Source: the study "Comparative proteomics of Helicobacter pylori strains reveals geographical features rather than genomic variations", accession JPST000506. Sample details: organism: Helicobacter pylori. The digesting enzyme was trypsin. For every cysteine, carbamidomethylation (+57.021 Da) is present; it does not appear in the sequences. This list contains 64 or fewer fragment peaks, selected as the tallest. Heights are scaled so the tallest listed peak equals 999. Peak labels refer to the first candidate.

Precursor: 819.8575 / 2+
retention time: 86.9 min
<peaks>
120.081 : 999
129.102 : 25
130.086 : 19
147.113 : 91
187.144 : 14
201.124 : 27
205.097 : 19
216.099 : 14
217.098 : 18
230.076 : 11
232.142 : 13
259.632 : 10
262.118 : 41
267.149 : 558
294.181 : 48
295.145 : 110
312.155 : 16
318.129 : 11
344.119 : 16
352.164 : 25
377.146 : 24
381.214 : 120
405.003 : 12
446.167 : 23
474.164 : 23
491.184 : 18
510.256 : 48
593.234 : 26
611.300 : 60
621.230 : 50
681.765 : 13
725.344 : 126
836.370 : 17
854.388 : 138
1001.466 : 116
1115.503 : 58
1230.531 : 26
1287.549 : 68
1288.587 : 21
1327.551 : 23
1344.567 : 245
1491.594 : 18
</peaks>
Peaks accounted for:
* 120.081 = F immonium
* 267.149 = a2
* 1344.567 = y12
* 854.388 = y7
* 725.344 = y6
* 381.214 = y3
* 1001.466 = y8
* 295.145 = b2
* 147.113 = y1
* 1287.549 = y11
* 611.300 = y5
* 1115.503 = y9
* 621.230 = b6-NH3
* 294.181 = y2
* 510.256 = y4
* 262.118 = NF internal
* 1230.531 = y10
* 129.102 = y1-H2O
* 352.164 = b3
* 377.146 = DNF internal
* 1327.551 = y12-NH3
* 205.097 = FG internal
* 130.086 = y1-NH3
* 836.370 = y7-H2O
* 344.119 = GGDN internal
* 216.099 = NT internal
* 318.129 = TES internal
* 230.076 = DN internal
Assignment: FFGGDNFENTESFK (confidence 0.99)
Modifications: none
Formula: C75H99N17O25
Monoisotopic mass: 1637.6998 Da
Error: +0.4 ppm
Share of listed intensity explained: 92%
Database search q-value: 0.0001
Organism: Helicobacter pylori
Neutral mass: 1637.700 Da
Order taken from the database: none